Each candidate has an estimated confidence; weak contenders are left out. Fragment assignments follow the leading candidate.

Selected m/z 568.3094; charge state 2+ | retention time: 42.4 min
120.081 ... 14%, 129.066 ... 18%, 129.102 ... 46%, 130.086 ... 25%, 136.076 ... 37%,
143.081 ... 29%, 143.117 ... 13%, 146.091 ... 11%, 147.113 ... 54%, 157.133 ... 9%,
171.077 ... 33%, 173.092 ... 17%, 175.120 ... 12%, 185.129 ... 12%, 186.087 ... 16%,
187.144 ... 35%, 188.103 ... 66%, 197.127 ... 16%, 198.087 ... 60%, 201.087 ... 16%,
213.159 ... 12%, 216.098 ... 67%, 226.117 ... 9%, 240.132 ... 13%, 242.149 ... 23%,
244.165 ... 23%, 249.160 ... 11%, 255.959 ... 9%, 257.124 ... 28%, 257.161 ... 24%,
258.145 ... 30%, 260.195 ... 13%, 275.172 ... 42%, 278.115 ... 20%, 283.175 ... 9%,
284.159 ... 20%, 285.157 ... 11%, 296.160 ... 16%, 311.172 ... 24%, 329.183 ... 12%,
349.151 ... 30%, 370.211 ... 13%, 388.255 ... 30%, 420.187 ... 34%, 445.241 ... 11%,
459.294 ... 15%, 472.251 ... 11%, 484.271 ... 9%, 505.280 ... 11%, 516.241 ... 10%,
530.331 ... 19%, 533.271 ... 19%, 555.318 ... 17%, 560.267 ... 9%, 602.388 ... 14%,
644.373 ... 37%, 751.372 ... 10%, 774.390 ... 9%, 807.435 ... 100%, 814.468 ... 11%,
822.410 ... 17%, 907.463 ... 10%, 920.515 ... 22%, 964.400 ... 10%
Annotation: 147.11: y1 | 275.17: y2 | 388.26: y3 | 459.29: y4 | 530.33: y5 | 644.37: y6 | 807.44: y7 | 920.52: y8 | 216.10: b2 | 329.18: b3 | 129.10: y1-H2O | 130.09: y1-NH3 | 257.16: y2-H2O | 258.15: y2-NH3 | 198.09: b2-H2O | 311.17: b3-H2O | 188.10: a2 | 143.08: AA internal | 157.13: AI-CO internal | 185.13: AI internal | 186.09: NA internal | 242.15: IQ internal | 257.12: NAA internal | 278.12: YN internal | 349.15: YNA internal | 370.21: NAAI internal | 420.19: YNAA internal | 136.08: Imm-Y
Suggested sequence: NTIYNAAIQK 99%
Mods: none
Formula: C50H82N14O16
Bond coverage: 8 of 9
Source protein: Protein arginine N-methyltransferase 9 (PRMT9, Q6P2P2)
Residues: 163-172
Taxon: Homo sapiens

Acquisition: Material from Homo sapiens was analysed. Conditions of this sample: strain: OSU-CLL; material: cells; treatment: alkyne-tagged analog 19; time: 2 h; extract: click-chemistry biotin azide streptavidin pull-down, tryptic digest. Enzymatic digestion was performed using trypsin. Note that the data were acquired on Orbitrap Fusion Lumos with HCD fragmentation.